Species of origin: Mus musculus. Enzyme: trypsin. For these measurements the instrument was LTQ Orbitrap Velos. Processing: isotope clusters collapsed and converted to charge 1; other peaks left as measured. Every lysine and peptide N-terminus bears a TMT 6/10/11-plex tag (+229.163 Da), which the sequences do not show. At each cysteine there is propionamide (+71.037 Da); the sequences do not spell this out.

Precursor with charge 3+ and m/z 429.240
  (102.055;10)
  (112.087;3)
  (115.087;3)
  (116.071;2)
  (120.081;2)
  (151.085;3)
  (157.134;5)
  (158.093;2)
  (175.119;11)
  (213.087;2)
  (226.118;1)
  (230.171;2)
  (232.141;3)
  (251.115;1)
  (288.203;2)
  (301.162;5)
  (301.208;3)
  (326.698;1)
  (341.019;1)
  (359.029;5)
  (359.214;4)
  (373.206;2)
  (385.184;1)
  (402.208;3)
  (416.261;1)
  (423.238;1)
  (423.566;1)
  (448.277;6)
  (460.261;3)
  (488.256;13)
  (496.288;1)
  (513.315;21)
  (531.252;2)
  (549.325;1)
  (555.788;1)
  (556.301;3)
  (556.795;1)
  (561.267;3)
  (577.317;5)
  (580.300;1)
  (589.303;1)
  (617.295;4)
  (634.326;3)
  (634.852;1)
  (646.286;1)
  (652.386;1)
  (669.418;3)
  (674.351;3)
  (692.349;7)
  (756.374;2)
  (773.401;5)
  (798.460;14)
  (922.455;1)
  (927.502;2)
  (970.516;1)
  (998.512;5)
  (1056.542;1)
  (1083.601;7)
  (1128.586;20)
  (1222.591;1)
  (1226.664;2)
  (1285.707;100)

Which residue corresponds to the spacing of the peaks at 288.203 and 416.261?
A gap of 128.058 fits glutamine (Q), residue mass 128.059.

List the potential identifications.
EEERPQIR (prob. 99%)

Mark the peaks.
175.119: y1, 288.203: y2, 416.261: y3, 513.315: y4, 669.418: y5, 798.460: y6, 927.502: y7, 359.214: b1, 488.256: b2, 617.295: b3, 773.401: b4, 998.512: b6, 556.301: b7^2, 158.093: y1-17, 496.288: y4-17, 652.386: y5-17, 326.698: y5-17^2, 756.374: b4-17, 460.261: a2, 589.303: a3, 970.516: a6, 423.238: prec-18^3, 423.566: prec-17^3, 1285.707: prec, 102.055: immonium E, 112.087: immonium R-17, 230.171: tag ion

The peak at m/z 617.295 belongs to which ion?
Ion: b3. m/z: 617.295. Corresponds to the first 3 residues (EEE), charge 1+.

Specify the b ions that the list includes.
b1, b2, b3, b4, b6 and b7.

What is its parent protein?
Unconventional myosin-Va (Myo5a, Q99104), residues 1190 to 1197.

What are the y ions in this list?
y1, y2, y3, y4, y5, y6 and y7.